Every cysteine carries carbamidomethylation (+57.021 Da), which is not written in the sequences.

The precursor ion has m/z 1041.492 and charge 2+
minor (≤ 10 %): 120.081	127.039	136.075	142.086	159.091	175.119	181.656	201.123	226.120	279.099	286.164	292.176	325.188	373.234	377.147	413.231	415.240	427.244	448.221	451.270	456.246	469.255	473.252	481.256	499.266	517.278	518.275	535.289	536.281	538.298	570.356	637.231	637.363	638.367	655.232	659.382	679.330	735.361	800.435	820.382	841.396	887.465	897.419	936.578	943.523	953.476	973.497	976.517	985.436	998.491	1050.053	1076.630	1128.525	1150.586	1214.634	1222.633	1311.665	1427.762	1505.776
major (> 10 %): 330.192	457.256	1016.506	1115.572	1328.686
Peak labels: 1115.572 (y_9+); 1016.506 (y_8+); 1328.686 (y_11+); 887.465 (y_7+); 120.081 (Imm-F); 1214.634 (y_10+); 377.147 (internal DFGG); 136.075 (Imm-Y); 538.298 (y_4+); 175.119 (y_1+); 1427.762 (y_12+); 800.435 (y_6+); 279.099 (b_2+); 637.231 (b_6-H2O+); 998.491 (y_8-H2O+); 655.232 (b_6+); 637.363 (y_5+); 1311.665 (y_11-NH3+); 451.270 (y_3+)
Peptide: YDFGGDVNVVESYVSYLR
Est. probability: 99%
Formula: C95H136N22O31
Backbone bonds with an ion: 12 of 17
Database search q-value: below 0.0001
From protein: Possible two component system response transcriptional positive regulator PhoP (phoP, P71814)
Location: 205-222
Organism: Mycobacterium tuberculosis
Observed mass: 2080.969 Da
Residues the ladder does not order: Y1-D2, F3-D6, Y16-L17

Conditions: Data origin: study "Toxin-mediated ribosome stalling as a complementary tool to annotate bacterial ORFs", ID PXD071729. Source species: Mycobacterium tuberculosis H37Rv. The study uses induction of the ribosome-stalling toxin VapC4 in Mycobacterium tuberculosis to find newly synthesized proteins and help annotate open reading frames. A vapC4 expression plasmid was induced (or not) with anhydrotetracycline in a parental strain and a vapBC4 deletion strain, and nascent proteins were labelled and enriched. Protease for the digest: trypsin. Acquisition was done on Orbitrap Eclipse.